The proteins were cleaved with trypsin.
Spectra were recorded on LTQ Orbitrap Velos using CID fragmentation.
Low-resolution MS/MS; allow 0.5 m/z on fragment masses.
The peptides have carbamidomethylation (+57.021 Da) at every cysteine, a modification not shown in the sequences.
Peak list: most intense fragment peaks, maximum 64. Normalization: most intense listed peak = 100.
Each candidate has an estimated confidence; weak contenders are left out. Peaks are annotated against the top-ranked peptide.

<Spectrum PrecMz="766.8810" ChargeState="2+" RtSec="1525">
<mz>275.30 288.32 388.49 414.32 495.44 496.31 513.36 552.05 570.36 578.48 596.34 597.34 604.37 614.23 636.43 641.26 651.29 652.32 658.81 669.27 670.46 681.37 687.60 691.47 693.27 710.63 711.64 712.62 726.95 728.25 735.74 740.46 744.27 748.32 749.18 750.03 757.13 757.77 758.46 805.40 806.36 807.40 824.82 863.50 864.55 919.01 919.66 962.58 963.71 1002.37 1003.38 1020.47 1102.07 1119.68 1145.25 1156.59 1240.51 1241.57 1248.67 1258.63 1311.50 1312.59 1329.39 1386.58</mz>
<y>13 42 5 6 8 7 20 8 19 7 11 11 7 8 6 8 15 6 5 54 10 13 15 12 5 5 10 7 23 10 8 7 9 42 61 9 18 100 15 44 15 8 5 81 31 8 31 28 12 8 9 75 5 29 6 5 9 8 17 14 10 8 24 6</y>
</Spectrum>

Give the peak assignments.
275.30 is y3 +AGK, 388.49 is y4 +L, 604.37 is y6 +DT, 691.47 is y7 +S, 748.32 is y8 +G, 805.40 is y9 +G, 919.66 is y10 +N, 1020.47 is y11 +T, 1119.68 is y12 +V, 1248.67 is y13 +E, 681.37 is y14^2+ +I, 414.32 is b4, 513.36 is b5 +V, 614.23 is b6 +T, 728.25 is b7 +N, 1258.63 is b13, 1386.58 is b15 +AG, 495.44 is b5-18, 596.34 is b6-18, 597.34 is b6-17, 1240.51 is b13-18, 757.77 is precursor-18^2+, 806.36 is y9 M+1

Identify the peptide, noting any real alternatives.
1. GNIEVTNGGSDTLAGK, probability 99%

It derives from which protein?
lytic cellulose monooxygenase (C4-dehydrogenating) (HYQ45_006245, A0A8I2ZQH3), residues 201 to 216.

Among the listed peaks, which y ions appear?
y3, y4, y6, y7, y8, y9, y10, y11, y12, y13 and y14.

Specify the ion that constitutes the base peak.
It is precursor-18^2+ at m/z 757.77: the whole peptide after loss of water.